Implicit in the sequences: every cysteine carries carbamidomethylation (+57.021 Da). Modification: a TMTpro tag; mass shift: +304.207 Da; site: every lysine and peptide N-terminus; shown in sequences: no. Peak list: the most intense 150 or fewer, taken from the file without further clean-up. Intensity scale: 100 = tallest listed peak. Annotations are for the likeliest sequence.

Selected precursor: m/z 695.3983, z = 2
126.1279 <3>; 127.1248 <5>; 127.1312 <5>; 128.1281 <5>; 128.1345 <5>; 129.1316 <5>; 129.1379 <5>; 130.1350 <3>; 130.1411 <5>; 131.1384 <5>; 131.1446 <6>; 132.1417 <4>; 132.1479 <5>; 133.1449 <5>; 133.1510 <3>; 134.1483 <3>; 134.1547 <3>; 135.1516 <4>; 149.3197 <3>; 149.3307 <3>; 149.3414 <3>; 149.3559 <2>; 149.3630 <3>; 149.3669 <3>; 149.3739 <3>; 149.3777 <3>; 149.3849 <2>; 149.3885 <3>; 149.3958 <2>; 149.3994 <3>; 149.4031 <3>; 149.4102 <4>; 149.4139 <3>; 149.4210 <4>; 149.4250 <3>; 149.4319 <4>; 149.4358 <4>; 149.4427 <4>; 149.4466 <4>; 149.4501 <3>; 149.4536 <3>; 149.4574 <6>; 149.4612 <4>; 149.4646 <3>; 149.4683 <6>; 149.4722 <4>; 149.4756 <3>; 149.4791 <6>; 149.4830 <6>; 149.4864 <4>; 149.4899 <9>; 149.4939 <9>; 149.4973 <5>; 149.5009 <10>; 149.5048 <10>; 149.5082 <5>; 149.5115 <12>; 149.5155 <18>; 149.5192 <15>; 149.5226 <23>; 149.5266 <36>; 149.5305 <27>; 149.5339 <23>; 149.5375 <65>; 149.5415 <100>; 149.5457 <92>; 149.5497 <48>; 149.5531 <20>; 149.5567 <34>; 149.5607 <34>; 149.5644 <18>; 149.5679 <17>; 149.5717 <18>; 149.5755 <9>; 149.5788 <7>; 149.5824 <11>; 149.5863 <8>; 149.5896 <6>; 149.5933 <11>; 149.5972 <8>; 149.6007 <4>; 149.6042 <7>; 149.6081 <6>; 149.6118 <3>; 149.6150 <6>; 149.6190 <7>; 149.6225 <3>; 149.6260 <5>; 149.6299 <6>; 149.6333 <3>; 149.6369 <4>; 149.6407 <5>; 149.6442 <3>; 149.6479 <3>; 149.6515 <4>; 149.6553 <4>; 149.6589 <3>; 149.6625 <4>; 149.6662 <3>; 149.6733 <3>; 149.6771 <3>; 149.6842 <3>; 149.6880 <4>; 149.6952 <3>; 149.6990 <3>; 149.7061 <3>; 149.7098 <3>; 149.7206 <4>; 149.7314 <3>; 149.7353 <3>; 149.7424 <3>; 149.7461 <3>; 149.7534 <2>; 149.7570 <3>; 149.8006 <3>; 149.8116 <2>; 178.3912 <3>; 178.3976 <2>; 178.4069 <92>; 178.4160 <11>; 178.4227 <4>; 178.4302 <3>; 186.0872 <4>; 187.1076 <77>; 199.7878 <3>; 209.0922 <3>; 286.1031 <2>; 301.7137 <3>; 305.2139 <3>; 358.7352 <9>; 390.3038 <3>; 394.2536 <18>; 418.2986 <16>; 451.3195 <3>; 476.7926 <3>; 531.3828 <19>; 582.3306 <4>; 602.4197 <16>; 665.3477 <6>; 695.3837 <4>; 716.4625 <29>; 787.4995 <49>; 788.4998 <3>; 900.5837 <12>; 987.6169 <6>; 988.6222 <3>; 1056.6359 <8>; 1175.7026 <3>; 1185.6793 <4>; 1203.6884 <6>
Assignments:
  187.1076 y2 +PA
  418.2986 b1 +I
  531.3828 b2 +I
  602.4197 b3 +A
  716.4625 b4 +N
  787.4995 b5 +A
  900.5837 b6 +L
  987.6169 b7 +S
  1203.6884 b9 +SE
  1056.6359 b8-H2O
  1185.6793 b9-H2O
  390.3038 a1
  1175.7026 a9
  305.2139 cleaved tag
  126.1279 reporter ion
  127.1248 reporter ion
  127.1312 reporter ion
  128.1281 reporter ion
  128.1345 reporter ion
  129.1316 reporter ion
  129.1379 reporter ion
  130.1350 reporter ion
  130.1411 reporter ion
  131.1384 reporter ion
  131.1446 reporter ion
  132.1417 reporter ion
  132.1479 reporter ion
  133.1449 reporter ion
  133.1510 reporter ion
  134.1483 reporter ion
  134.1547 reporter ion
  135.1516 reporter ion
  788.4998 b5 13C
  988.6222 b7 13C
Shortlist:
1. IIANALSSEPA: secure, 99%
Chemical formula: C55[13C]7H105N13[15N]2O20 | Precursor error: -1.1 ppm | Backbone bonds with an ion: 8 of 10 | Protein match: DNA-dependent protein kinase catalytic subunit (PRKDC, P78527) | Location: 3336-3346 | Order not shown by the fragments: S8-E9, P10-A11

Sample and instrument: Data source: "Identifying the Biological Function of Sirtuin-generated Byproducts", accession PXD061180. Sample from Homo sapiens. Experimental condition: strain: HCT116; material: cell lysate; extract: soluble fraction after 48-58 °C heat gradient; multiplexed treatments: water control, O-acetyl-ADP-ribose, ADP-ribose, nicotinamide, NAD, AMP (1 mM each). The sample was digested using trypsin. The instrument in this experiment was Orbitrap Fusion Lumos; ions were fragmented by HCD.